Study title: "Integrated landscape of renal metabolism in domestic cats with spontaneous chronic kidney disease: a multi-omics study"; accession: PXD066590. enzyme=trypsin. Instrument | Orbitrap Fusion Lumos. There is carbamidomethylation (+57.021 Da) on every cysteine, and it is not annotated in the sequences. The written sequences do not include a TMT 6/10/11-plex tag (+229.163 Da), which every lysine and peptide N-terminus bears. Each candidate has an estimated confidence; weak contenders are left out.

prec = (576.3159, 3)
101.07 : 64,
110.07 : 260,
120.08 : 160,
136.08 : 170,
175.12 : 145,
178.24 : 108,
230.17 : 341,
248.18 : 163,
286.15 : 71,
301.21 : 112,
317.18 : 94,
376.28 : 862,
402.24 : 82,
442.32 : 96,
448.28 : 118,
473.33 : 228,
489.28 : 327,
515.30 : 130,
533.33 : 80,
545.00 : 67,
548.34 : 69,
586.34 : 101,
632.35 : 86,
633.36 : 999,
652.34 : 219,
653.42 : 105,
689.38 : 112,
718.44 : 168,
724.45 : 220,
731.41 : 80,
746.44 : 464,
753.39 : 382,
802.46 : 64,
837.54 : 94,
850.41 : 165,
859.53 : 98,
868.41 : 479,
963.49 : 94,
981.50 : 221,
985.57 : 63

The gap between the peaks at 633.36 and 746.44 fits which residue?
Gap 113.08: leucine or isoleucine (L/I), residue mass 113.08.

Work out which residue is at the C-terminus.
R, that is, arginine.

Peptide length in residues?
Its length is 13 residues.

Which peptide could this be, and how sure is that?
- AFQGLLDTYSVQR (near certain, 99%)

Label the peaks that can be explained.
b4 = 633.36, y7 = 868.41, b5 = 746.44, y6 = 753.39, tag ion = 230.17, y4 = 489.28, y8 = 981.50, y5 = 652.34, immonium Y = 136.08, a5 = 718.44, y7-18 = 850.41, immonium F = 120.08, y1 = 175.12, b2 = 448.28, b1 = 301.21, b6 = 859.53, y8-18 = 963.49, y3 = 402.24, y2-17 = 286.15, a3 = 548.34, immonium Q = 101.07

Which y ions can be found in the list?
y1, y3, y4, y5, y6, y7 and y8.

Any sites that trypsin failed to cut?
None.

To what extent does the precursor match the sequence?
We calculate m/z 576.3157, so the error is +0.3 ppm.